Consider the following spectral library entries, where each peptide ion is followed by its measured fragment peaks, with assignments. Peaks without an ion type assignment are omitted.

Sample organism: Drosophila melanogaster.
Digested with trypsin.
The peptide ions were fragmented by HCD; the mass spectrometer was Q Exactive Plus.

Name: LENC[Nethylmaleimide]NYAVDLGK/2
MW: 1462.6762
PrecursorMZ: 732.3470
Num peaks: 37
102.055 11 E immonium
129.103 14 y1-H2O
130.087 5 y1-NH3
136.076 5 Y immonium
147.113 13 y1
186.124 8 y2-H2O
204.134 53 y2
215.139 100 a2
226.083 6 int EN-H2O
243.134 76 b2
244.093 7 int EN
286.140 4 int AVD
315.112 14 int NC[Nethylmaleimide]-CO
317.218 37 y3
343.107 18 int NC[Nethylmaleimide]
357.177 13 b3
414.235 3 y4-H2O
432.246 56 y4
457.149 6 int NC[Nethylmaleimide]N
531.314 30 y5
554.260 6 y9^2
602.351 54 y6
602.771 4 y10-NH3^2
611.283 10 y10^2
620.212 5 int NC[Nethylmaleimide]NY
723.831 5 p-NH3^2
765.414 30 y7
862.341 4 b6
862.435 4 y8-NH3
879.457 33 y8
1089.495 4 y9-H2O
1107.513 27 y9
1204.531 10 y10-NH3
1221.557 73 y10
1332.587 5 y11-H2O
1333.582 8 y11-NH3
1350.600 13 y11
Certainty: 99%

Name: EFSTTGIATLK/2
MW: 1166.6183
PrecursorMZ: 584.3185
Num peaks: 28
84.045 11 E-H2O immonium
84.082 11 K-NH3 immonium
86.097 100 L/I immonium
102.056 14 a1
120.081 26 F immonium
129.103 23 y1-H2O
130.087 8 y1-NH3
147.113 17 y1
157.134 5 int IA-CO
161.092 5 int ST-CO
171.077 6 int ST-H2O
185.128 8 int IA
187.144 8 int TL-CO
189.087 5 int ST
197.129 7 int TL-H2O
215.139 7 int TL
249.124 40 a2
259.108 10 b2-H2O
260.197 7 y2
277.119 10 b2
346.140 7 b3-H2O
361.245 9 y3
432.282 13 y4
545.366 4 y5
602.388 29 y6
703.437 23 y7
804.483 12 y8
891.515 30 y9
Certainty: 99%

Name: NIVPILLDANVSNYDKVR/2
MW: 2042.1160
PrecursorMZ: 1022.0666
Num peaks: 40
175.119 7 y1
183.149 6 int PI-CO
200.140 35 a2
211.144 8 int PI
228.135 74 b2
274.188 2 y2
299.208 3 a3
309.193 2 b3-H2O
310.176 2 b3-NH3
310.213 2 int IVP
324.229 11 int PIL
327.203 39 b3
402.283 9 y3
424.256 5 b4
437.312 5 int PILL
517.309 2 y4
537.339 3 b5
552.339 8 int PILLD
650.424 5 b6
680.374 2 y5
697.361 2 y12^2
753.899 7 y13^2
763.508 3 b7
794.418 3 y6
849.958 2 y15-H2O^2
850.456 7 y15-NH3^2
858.968 100 y15^2
881.448 10 y7
908.503 23 y16^2
980.519 5 y8
1013.557 4 p-NH3^2
1094.563 8 y9
1165.597 14 y10
1280.625 23 y11
1393.710 21 y12
1506.792 13 y13
1619.884 3 y14
1699.908 4 y15-NH3
1716.931 74 y15
1815.997 3 y16
Certainty: 99%

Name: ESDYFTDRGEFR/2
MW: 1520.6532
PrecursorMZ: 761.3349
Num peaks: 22
120.081 16 F immonium
136.076 20 Y immonium
175.119 22 y1
305.161 4 y2-NH3
314.098 4 b3-H2O
322.188 70 y2
332.108 6 b3
495.173 4 b4
508.252 7 y4
595.784 96 y9^2
647.329 5 y5-NH3
653.297 4 y10^2
664.354 14 y5
696.814 19 y11^2
752.328 100 p-H2O^2
863.401 11 y7-NH3
1010.473 10 y8-NH3
1027.497 4 y8
1172.482 5 a10
1182.463 5 b10-H2O
1200.482 38 b10
1347.545 6 b11
Certainty: 99%

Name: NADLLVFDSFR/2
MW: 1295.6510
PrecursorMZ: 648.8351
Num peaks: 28
120.081 11 F immonium
158.093 49 a2
169.061 12 b2-NH3
175.119 16 y1
186.088 100 b2
201.124 8 int DL-CO
213.160 5 int LV
227.175 5 int LL
229.119 7 int DL
283.104 7 b3-H2O
284.088 7 b3-NH3
300.156 7 int ADL
301.115 60 b3
342.203 5 int DLL
386.204 7 a4
397.172 10 b4-NH3
409.220 24 y3
414.199 41 b4
499.288 5 a5
510.254 5 b5-NH3
524.247 14 y4
527.283 16 b5
626.352 5 b6
671.315 67 y5
770.384 96 y6
883.468 73 y7
996.553 29 y8
1111.581 41 y9
Certainty: 99%